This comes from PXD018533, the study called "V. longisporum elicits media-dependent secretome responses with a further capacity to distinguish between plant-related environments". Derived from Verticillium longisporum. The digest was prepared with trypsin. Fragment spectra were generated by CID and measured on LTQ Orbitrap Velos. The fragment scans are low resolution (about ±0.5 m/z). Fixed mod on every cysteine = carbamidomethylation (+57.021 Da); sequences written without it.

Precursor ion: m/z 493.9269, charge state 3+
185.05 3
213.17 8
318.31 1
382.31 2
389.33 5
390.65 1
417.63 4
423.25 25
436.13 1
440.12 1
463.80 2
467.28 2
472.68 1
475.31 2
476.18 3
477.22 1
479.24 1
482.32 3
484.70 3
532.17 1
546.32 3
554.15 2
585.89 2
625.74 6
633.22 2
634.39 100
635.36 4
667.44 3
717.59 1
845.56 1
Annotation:
- 463.80: y7(2+)
- 634.39: y10(2+) +PPF
- 213.17: b2 +IV
- 845.56: b7
- 423.25: b7(2+)
- 546.32: b9(2+) +M(+15.99)V
- 667.44: b11(2+) +NQ
Likeliest peptide: IVPPFYQM(+15.99)VNQK (prob. 0.99)
Calculated mass: 1478.7592 Da; Mass error: -0.2 ppm; Intensity explained: 73%; Observed mass: 1478.759 Da